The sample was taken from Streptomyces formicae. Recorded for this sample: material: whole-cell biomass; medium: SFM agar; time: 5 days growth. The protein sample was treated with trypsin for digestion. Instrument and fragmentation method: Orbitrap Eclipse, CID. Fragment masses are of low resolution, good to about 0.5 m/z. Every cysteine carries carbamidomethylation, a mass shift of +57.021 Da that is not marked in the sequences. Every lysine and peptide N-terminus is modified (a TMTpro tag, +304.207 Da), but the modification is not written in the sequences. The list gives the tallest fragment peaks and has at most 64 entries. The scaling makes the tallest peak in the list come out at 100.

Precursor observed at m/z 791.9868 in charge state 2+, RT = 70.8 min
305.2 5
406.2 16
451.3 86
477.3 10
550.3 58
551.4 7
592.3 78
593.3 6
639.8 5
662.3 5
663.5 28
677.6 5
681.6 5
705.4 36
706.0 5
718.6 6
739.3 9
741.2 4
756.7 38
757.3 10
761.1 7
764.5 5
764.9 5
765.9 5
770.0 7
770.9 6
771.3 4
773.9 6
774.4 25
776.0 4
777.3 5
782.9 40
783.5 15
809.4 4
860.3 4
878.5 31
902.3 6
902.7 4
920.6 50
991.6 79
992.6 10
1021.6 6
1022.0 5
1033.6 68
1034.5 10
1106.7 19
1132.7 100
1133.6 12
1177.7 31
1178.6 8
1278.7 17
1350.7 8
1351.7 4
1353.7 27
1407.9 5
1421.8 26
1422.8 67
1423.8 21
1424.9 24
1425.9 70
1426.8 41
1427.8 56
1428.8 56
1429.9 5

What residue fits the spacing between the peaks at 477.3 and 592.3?
For a gap of 115.0, the match is aspartate (D), with residue mass 115.0.

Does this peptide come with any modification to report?
None.

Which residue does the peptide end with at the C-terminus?
K, lysine.

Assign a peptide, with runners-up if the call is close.
TADLSQIVK
Certainty: near certain

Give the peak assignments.
1132.7 b8
451.3 y1
991.6 y6
592.3 b3
1033.6 b7
550.3 y2
920.6 b6
782.9 prec-H2O^2
705.4 b4
1177.7 y8
878.5 y5
663.5 y3
774.4 b5-H2O
1106.7 y7
406.2 b1
1133.6 b8 M+1
992.6 y6 M+1
1034.5 b7 M+1
477.3 b2
1178.6 y8 M+1
551.4 y2 M+1
593.3 b3 M+1
902.3 b6-H2O
764.5 a5

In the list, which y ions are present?
y1, y2, y3, y5, y6, y7 and y8.

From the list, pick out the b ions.
b1, b2, b3, b4, b6, b7 and b8.

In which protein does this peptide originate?
Phosphomannomutase (KY5_3193c, A0A291Q924), residues 2 to 10.